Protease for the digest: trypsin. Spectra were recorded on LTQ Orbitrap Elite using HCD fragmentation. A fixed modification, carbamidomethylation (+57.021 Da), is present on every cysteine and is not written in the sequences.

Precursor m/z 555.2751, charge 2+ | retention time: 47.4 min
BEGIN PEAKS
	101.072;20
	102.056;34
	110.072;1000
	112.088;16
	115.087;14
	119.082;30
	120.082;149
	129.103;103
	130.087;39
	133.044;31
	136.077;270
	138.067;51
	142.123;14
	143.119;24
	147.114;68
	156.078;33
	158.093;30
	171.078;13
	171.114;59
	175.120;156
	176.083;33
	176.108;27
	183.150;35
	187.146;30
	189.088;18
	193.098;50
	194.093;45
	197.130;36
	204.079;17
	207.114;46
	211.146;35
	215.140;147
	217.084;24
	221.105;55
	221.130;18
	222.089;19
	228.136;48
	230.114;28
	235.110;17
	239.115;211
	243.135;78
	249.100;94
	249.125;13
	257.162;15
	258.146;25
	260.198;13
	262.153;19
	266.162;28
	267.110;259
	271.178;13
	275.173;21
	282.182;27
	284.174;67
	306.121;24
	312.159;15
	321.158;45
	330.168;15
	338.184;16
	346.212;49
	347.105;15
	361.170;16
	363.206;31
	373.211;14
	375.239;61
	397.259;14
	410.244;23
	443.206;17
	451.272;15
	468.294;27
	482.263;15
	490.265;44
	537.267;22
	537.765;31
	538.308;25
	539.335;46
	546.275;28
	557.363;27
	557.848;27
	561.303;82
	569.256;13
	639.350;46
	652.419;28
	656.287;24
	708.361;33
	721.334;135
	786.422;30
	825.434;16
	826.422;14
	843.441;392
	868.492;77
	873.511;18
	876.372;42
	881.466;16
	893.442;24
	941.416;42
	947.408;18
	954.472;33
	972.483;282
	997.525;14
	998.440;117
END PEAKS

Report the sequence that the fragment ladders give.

The precursor, m/z 555.2751 with charge state 2+, has neutral mass 1108.536 Da.

y series (read from the C-terminus; start 19.018, water plus a proton):
y1 175.120: +156.102 = R
y2 338.184: +163.064 = Y
y3 451.272: +113.088 = L/I
y5 639.350: +188.078 = a gap (could be G + M, or S + T, in either order)
y6 786.422: +147.072 = F
y7 843.441: +57.019 = G
y8 972.483: +129.042 = E
The gap from the last y ion to the whole peptide (MH+) is 137.06, which corresponds to H

These singly charged ions give only part of the sequence: HEGF[188.078 Da]LYR. I and L are not distinguished.

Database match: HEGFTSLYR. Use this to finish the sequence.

The gap of 188.078 is TS, calculated 188.080.
Peptide mass: 1108.530 Da (calculated).

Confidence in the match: 0.99
Fragment annotation:
102.056: imm. E
110.072: imm. H
112.088: imm. R-17
120.082: imm. F
136.077: imm. Y
158.093: y1-17
171.078: int TS-18
175.120: y1
189.088: int TS
221.130: int FT-28
239.115: a2
249.100: b2-18
249.125: int FT
267.110: b2
306.121: b3-18
321.158: y2-17
338.184: y2
451.272: y3
546.275: parent-18(2+)
639.350: y5
786.422: y6
825.434: y7-18
826.422: y7-17
843.441: y7
954.472: y8-18
972.483: y8
Likely also present: LESELAALHK (2+), giving y1 147.114, b2 243.135, y2 284.174, b3 330.168, y3 397.259, y4 468.294, y5 539.335, y6 652.419, y8 868.492